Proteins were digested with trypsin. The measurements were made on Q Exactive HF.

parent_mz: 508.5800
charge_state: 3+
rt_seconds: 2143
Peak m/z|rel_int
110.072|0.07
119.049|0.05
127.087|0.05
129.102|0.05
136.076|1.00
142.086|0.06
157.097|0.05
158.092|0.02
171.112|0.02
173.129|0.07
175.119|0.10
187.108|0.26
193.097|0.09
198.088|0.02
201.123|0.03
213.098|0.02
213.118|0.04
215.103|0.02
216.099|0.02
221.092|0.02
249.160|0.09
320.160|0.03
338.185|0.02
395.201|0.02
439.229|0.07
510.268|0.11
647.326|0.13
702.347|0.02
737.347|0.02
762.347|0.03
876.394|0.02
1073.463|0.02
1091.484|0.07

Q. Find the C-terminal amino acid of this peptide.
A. Residue: arginine (R).

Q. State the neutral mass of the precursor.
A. Taking the proton mass 1.00728 off the m/z and then multiplying by 3 gives 1522.718 Da.

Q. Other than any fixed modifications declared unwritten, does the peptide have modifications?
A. Modifications to report: none.

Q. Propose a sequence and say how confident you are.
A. VGYIGGTNDHATYR
Match probability: 99%
Close rivals: none in contention

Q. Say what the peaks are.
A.
136.076	imm Y
647.326	y5
510.268	y4
175.119	y1
193.097	internal-GY-CO
1091.484	y10
439.229	y3
110.072	imm H
129.102	a2
157.097	b2
320.160	b3
762.347	y6
876.394	y7
338.185	y2
221.092	internal-GY
216.099	internal-TN
171.112	internal-IG
198.088	internal-TN-H2O
158.092	y1-NH3

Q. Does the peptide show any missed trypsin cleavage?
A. No.